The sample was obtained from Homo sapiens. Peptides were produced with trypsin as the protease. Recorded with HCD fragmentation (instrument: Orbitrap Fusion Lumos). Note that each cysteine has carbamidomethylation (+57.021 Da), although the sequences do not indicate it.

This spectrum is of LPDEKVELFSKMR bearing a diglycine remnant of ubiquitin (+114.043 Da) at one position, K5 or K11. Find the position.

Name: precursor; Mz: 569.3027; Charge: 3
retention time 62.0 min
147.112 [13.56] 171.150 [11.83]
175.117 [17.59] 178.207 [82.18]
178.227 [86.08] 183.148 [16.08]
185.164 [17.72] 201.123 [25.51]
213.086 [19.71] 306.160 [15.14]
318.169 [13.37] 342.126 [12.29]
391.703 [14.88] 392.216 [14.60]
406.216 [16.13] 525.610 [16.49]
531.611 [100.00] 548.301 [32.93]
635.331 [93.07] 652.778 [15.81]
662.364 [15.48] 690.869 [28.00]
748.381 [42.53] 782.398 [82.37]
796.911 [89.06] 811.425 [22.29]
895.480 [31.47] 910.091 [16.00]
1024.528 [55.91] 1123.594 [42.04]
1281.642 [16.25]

The modification is placed on K11, which gives LPDEKVELFSK[GG]MR. Looking at y4 at 635.331, y5 at 782.398 and y7 at 1024.528, the match is with K11, not with K5.

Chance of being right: 99%
Assignments: 531.61 y12+++; 635.33 y4; 796.91 y12++; 782.40 y5; 1024.53 y7; 748.38 y11++; 1123.59 y8; 548.30 y3; 895.48 y6; 690.87 y10++; 811.43 b7; 213.09 int(PD); 175.12 y1; 406.22 b7++; 183.15 a2; 306.16 y2; 391.70 y5++; 318.17 y4++